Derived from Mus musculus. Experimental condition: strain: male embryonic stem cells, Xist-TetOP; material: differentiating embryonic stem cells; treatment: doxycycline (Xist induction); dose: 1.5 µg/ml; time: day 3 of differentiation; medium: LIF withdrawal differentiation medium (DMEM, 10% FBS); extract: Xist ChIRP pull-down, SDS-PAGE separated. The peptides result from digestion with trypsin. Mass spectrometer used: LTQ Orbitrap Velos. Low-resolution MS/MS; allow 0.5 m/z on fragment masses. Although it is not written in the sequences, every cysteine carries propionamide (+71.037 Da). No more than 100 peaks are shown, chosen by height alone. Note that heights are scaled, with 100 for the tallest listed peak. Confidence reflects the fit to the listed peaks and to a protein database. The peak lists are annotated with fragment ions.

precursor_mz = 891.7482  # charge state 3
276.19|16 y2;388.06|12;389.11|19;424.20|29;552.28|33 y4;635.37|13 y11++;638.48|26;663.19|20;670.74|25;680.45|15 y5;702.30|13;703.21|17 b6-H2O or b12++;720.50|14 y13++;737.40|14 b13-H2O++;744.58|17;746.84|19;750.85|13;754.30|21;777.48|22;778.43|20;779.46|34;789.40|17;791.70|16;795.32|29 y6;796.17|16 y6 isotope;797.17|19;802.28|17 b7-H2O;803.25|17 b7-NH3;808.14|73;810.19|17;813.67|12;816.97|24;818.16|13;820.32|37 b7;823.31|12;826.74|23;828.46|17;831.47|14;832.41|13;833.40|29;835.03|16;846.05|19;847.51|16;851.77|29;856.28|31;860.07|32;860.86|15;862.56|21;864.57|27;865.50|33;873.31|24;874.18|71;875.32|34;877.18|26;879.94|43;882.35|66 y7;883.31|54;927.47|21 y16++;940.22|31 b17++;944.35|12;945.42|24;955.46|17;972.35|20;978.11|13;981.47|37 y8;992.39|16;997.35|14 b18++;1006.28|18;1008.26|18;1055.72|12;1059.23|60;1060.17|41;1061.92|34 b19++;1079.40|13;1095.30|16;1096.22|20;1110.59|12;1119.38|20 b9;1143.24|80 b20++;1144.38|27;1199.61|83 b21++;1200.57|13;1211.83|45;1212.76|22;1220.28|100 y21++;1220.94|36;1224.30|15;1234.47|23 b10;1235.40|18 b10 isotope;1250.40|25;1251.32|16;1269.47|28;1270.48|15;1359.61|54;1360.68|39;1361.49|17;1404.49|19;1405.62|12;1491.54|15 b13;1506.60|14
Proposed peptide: SM[+15.9949]PTNCVWLDGLSSNVSDQYLTR
Confidence: firm
PTMs: oxidation on M2 | Theoretical neutral mass: 2672.2211 Da | Precursor mass error: +0.6 ppm | Backbone bonds with an ion: 13 of 22 | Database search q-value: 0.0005 | Source protein: Msx2-interacting protein (Spen, Q62504)